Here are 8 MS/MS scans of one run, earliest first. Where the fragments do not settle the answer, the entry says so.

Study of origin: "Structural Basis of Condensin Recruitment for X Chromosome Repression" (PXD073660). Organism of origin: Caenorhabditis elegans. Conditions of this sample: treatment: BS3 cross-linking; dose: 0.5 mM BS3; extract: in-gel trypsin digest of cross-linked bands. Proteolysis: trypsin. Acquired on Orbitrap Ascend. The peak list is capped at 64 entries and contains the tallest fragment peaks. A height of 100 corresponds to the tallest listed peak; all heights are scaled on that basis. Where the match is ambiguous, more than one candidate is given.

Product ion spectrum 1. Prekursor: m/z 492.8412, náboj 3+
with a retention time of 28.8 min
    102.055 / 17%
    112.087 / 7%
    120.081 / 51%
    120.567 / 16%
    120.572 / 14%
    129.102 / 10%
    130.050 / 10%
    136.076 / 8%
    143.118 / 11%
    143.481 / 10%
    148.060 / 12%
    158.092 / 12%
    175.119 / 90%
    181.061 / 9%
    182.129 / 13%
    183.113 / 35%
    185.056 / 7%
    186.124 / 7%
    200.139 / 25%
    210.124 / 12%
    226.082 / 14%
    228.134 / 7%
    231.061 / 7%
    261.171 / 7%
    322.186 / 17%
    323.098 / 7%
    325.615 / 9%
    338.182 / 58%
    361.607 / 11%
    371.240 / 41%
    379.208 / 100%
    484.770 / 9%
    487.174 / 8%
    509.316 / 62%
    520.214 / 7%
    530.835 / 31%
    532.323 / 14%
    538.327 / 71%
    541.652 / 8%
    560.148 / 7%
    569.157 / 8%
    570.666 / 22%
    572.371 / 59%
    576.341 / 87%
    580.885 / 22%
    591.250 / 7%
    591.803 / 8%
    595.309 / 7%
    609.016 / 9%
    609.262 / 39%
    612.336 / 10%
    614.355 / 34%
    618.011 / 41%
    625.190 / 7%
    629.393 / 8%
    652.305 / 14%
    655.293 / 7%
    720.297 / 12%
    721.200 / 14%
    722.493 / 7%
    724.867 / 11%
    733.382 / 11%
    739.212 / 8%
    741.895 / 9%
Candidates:
1. QVLDDDEDDGFR with an iron(III) ion in place of three protons (+52.911 Da); the site is not settled 0.90
Measured neutral mass: 1475.502 Da
Explained peaks:
102.06	imm. E
112.09	imm. R-NH3
120.08	imm. F
158.09	y1-NH3
175.12	y1
200.14	a2
210.12	b2-H2O
228.13	b2
322.19	y2
379.21	y3
591.25	y5-H2O
609.26	y5
625.19	y10^2+
720.30	y6-H2O
721.20	b6-H2O
739.21	b6

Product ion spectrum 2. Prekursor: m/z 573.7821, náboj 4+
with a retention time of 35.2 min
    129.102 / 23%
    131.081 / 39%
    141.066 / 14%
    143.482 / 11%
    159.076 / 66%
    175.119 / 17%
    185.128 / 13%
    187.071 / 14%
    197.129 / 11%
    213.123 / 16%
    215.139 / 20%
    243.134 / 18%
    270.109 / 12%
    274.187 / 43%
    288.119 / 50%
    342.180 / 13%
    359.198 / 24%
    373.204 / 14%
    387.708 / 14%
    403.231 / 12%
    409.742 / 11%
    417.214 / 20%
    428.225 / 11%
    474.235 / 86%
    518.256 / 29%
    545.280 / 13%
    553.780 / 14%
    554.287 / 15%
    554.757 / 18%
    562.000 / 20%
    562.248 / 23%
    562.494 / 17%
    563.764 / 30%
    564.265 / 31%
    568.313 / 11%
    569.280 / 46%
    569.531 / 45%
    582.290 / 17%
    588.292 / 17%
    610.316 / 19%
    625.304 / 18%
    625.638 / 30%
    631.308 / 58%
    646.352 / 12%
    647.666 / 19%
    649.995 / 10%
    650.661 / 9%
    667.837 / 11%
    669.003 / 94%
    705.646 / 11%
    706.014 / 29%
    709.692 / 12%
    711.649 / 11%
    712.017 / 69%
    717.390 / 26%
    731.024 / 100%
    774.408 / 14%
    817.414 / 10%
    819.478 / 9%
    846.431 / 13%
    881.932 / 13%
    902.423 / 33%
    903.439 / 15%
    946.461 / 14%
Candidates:
1. TGELEENK(cam)DIM(ox)LEAKDEVR 0.65
2. none of these 0.35
Measured neutral mass: 2291.099 Da
Explained peaks:
131.08	a2
141.07	b2-H2O
159.08	b2
175.12	y1
187.07	GE internal
215.14	EL-CO internal
243.13	EL internal
270.11	b3-H2O
274.19	y2
288.12	b3
359.20	y6^2+
403.23	y3
518.26	y4
545.28	y13^3+
553.78	y9^2+
554.29	y9^2+ isotope
569.28	p-H2O^4+
569.53	p-H2O^4+ isotope
588.29	y14^3+
610.32	y10^2+
631.31	y15^3+
646.35	y5
667.84	y11^2+
669.00	y16^3+
712.02	y17^3+
717.39	y6
731.02	y18^3+
817.41	y13^2+
846.43	y7
881.93	y14^2+
946.46	y15^2+

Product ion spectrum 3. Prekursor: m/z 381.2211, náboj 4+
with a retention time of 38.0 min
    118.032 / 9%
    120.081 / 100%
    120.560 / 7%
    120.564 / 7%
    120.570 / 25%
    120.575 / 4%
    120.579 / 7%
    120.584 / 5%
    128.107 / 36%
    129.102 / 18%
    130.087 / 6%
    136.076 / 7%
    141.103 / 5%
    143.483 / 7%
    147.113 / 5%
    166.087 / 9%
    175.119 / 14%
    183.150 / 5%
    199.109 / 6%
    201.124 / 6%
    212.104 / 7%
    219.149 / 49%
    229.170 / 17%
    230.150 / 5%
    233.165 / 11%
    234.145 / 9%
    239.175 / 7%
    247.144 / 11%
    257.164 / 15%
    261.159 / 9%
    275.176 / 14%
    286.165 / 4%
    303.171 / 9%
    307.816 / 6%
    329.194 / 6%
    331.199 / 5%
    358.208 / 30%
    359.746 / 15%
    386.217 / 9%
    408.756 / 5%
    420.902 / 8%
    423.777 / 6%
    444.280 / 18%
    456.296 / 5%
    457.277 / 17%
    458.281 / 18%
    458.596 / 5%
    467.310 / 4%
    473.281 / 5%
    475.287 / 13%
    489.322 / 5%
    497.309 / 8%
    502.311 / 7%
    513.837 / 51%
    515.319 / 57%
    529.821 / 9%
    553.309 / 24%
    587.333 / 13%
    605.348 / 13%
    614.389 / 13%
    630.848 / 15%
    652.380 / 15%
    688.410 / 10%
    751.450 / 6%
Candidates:
1. FLSDLEKSVAQRK picked at isotope +1 0.90
Modified residues: none
Formula: C67H113N19O21
Monoisotopic mass: 1519.8358 Da
Share of listed intensity explained: 26%
Measured neutral mass: 1520.855 Da (M+1 peak)
Explained peaks:
120.08	imm. F
129.10	y1-H2O
130.09	y1-NH3
147.11	y1
233.17	a2
261.16	b2
408.76	y7^2+
420.90	y11^3+
458.60	y12^3+
473.28	y8^2+
502.31	y4
529.82	y9^2+
587.33	y10^2+
630.85	y11^2+
688.41	y6

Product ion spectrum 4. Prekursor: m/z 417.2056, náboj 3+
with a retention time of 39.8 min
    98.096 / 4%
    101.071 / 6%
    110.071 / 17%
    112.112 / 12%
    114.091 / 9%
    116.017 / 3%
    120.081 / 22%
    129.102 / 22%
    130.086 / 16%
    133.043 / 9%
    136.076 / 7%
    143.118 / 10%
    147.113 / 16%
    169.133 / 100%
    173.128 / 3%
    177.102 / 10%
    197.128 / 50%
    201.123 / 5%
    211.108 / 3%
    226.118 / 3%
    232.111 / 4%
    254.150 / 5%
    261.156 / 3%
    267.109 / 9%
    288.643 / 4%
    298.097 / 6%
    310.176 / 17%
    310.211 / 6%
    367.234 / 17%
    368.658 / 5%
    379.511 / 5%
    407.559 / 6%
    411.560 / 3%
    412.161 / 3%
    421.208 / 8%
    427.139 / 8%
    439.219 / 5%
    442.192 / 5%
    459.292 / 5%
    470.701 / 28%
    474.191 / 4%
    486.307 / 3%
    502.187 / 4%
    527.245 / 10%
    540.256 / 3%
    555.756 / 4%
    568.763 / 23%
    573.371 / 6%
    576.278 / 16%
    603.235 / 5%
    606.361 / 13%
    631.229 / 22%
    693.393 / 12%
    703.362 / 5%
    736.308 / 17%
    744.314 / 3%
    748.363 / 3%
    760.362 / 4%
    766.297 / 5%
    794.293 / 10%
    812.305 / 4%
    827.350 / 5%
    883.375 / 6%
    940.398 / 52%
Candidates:
1. (+26)-IGIGFC(cam)HEYK 0.85
2. none of these 0.15
Modified residues: an acetaldehyde adduct on the N-terminus and carbamidomethylation on C6
Monoisotopic mass: 1248.5961 Da
Share of listed intensity explained: 70%
Measured neutral mass: 1248.595 Da
Explained peaks:
110.07	imm. H
112.11	a1
120.08	imm. F
129.10	y1-H2O
130.09	y1-NH3
133.04	imm. C(cam)
136.08	imm. Y
147.11	y1
169.13	a2
197.13	b2
211.11	y3-H2O^2+
267.11	HE internal
288.64	y4^2+
298.10	C(cam)H internal
310.18	y2
310.21	b3
367.23	b4
368.66	y5^2+
421.21	y3-H2O
427.14	C(cam)HE internal
439.22	y3
442.19	y6^2+
470.70	y7^2+
502.19	GFC(cam)H internal
527.25	y8^2+
555.76	y9^2+
576.28	y4
736.31	y5
883.38	y6
940.40	y7

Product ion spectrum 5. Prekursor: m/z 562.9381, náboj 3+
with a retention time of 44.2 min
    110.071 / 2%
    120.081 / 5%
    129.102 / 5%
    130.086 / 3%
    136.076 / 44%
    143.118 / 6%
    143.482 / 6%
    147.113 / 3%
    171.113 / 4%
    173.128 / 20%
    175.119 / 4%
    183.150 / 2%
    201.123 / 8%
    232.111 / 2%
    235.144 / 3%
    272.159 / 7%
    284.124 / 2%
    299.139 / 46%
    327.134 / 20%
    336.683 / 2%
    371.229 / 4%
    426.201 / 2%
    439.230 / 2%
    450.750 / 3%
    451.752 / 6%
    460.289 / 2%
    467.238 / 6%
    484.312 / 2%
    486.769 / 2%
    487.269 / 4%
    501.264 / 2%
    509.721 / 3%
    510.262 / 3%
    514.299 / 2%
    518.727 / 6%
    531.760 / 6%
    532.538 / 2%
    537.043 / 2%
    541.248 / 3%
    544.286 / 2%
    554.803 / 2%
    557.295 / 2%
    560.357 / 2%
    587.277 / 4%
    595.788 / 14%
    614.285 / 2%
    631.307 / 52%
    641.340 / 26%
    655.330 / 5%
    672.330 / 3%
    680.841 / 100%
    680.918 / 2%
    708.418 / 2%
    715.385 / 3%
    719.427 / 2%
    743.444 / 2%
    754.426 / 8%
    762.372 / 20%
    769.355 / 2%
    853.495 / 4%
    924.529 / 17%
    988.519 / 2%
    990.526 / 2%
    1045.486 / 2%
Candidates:
1. YYVAQENFPFRD(-h2o)R 0.85
2. none of these 0.15
Modified residues: dehydration on D12
Formula: C79H107N21O21
Monoisotopic mass: 1685.7950 Da
Share of listed intensity explained: 65%
Measured neutral mass: 1685.792 Da
Explained peaks:
120.08	imm. F
136.08	imm. Y
143.12	VA-CO internal
171.11	VA internal
175.12	y1
299.14	a2
327.13	b2
336.68	y5^2+
426.20	b3
467.24	y7^2+
531.76	y8^2+
557.30	y4-H2O
587.28	y9-NH3^2+
595.79	y9^2+
631.31	y10^2+
655.33	y5-NH3
672.33	y11-NH3^2+
680.84	y11^2+
762.37	y12^2+
1045.49	y8-NH3

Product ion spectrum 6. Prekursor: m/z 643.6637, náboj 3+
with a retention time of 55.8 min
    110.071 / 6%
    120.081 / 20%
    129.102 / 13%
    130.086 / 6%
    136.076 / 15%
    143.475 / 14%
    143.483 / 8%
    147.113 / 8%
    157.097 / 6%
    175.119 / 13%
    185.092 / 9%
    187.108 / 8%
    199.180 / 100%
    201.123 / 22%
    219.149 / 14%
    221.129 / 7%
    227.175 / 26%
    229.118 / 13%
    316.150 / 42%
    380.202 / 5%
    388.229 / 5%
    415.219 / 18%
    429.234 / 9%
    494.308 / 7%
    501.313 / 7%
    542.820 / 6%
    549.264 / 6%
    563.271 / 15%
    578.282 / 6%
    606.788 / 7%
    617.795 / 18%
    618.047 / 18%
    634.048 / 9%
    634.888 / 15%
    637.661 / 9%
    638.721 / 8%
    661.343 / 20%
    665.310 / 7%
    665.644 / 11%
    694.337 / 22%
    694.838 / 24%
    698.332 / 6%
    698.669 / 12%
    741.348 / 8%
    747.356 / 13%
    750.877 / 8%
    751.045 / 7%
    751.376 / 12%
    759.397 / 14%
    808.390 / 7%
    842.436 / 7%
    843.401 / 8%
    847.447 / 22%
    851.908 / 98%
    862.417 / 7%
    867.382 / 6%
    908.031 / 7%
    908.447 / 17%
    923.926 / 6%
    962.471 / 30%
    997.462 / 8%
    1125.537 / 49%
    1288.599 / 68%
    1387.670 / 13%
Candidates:
1. LLSDIVYYDK(cm)C(cam)LNVR 0.75
2. none of these 0.25
Measured neutral mass: 1927.969 Da
Explained peaks:
136.08	imm. Y
175.12	y1
199.18	a2
201.12	LS internal
227.18	b2
229.12	DI internal
316.15	LSD internal
388.23	y3
415.22	SDIV internal
429.23	b4
501.31	y4
563.27	y8^2+
637.66	p-H2O^3+
661.34	y5
694.34	y10^2+
694.84	y10^2+ isotope
750.88	y11^2+
751.38	y11^2+ isotope
808.39	y12^2+
843.40	y13-NH3^2+
847.45	y6
851.91	y13^2+
908.45	y14^2+
962.47	y7
1125.54	y8
1288.60	y9
1387.67	y10

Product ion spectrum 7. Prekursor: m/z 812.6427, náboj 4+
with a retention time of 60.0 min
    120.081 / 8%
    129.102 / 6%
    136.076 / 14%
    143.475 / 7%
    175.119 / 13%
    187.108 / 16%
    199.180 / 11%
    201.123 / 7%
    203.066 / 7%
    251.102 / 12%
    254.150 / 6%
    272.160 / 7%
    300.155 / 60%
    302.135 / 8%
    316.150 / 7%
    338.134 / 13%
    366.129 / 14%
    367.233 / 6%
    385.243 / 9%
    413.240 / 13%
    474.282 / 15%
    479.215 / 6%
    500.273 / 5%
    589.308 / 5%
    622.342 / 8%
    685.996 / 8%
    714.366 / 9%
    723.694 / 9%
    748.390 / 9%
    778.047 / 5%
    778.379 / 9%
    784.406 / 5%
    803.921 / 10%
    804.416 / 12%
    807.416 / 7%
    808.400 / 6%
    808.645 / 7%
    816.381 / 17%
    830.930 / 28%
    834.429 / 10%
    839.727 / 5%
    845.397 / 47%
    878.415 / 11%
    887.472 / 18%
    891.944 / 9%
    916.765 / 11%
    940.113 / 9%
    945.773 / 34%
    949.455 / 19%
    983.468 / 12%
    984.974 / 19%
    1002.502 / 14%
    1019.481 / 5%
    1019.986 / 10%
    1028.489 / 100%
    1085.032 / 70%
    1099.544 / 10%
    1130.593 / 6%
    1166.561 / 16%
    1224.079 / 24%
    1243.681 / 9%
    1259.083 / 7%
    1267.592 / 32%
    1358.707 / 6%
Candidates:
1. ADLLSDVSN(deam)YISADDTAHDLKDANIDWLR 0.90
2. ADLLSDVSNYISADDTAHDLKDANIDWLR picked at isotope +1 0.05
The extra dalton could be deamidation or an isotope peak.
Modified residues: deamidation on N9
Formula: C140H215N37O52
Monoisotopic mass: 3246.5317 Da
Share of listed intensity explained: 82%
Measured neutral mass: 3246.542 Da
Explained peaks (top candidate):
136.08	imm. Y
175.12	y1
187.11	VS internal
201.12	LS internal
203.07	SD internal
272.16	a3
300.16	b3
302.14	SDV internal
316.15	LSD internal
366.13	SN(deam)Y internal
385.24	a4
413.24	b4
474.28	y3
479.22	SN(deam)YI internal
500.27	b5
589.31	y4
622.34	y10^2+
686.00	y18^3+
714.37	b7
723.69	y19^3+
748.39	y12^2+
778.05	y20^3+
778.38	y20^3+ isotope
816.38	y21^3+
834.43	y14^2+
845.40	y22^3+
878.42	y23^3+
887.47	y7
891.94	y15^2+
916.77	y24^3+
945.77	y25^3+
949.46	y16^2+
983.47	y26^3+
984.97	y17^2+
1002.50	y8
1019.48	y18-H2O^2+
1019.99	y18-H2O^2+ isotope
1028.49	y18^2+
1085.03	y19^2+
1130.59	y9
1166.56	y20^2+
1224.08	y21^2+
1243.68	y10
1259.08	y22-NH3^2+
1267.59	y22^2+
1358.71	y11

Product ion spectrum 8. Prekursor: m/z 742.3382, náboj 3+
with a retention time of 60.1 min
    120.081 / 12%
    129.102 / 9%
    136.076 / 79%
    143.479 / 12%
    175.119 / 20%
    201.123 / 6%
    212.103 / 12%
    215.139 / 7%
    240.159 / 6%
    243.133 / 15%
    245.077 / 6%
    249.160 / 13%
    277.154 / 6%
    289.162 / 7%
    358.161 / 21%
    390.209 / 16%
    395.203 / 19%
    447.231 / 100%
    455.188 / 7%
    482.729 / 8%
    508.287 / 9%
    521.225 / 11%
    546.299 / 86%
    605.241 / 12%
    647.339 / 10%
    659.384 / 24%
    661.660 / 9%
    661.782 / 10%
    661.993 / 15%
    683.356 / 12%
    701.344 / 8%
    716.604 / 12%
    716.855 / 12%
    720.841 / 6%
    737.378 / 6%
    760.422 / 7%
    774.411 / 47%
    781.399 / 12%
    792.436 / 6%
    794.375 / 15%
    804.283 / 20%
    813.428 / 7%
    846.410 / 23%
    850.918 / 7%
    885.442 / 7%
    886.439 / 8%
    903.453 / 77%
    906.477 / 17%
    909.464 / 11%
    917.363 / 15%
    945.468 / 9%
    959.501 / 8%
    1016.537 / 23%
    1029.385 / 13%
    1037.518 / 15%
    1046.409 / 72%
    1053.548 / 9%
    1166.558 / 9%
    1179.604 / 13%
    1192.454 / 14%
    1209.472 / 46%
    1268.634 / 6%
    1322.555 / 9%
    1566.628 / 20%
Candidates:
1. NPNEEGM(diox)LEYIEDIVGTNR 0.85
2. none of these 0.15
Modified residues: dioxidation on M7
Formula: C92H145N25O37S
Monoisotopic mass: 2223.9954 Da
Share of listed intensity explained: 69%
Measured neutral mass: 2223.993 Da
Explained peaks:
136.08	imm. Y
175.12	y1
212.10	b2
215.14	LE-CO internal
243.13	LE internal
245.08	ED internal
249.16	YI-CO internal
277.15	YI internal
289.16	y2
358.16	IED internal
390.21	y3
447.23	y4
455.19	b4
521.23	YIED internal
546.30	y5
659.38	y6
774.41	y7
804.28	b7
885.44	y8-H2O
903.45	y8
917.36	b8
1016.54	y9
1029.39	b9-NH3
1046.41	b9
1179.60	y10
1192.45	b10-NH3
1209.47	b10
1322.56	b11
1566.63	b13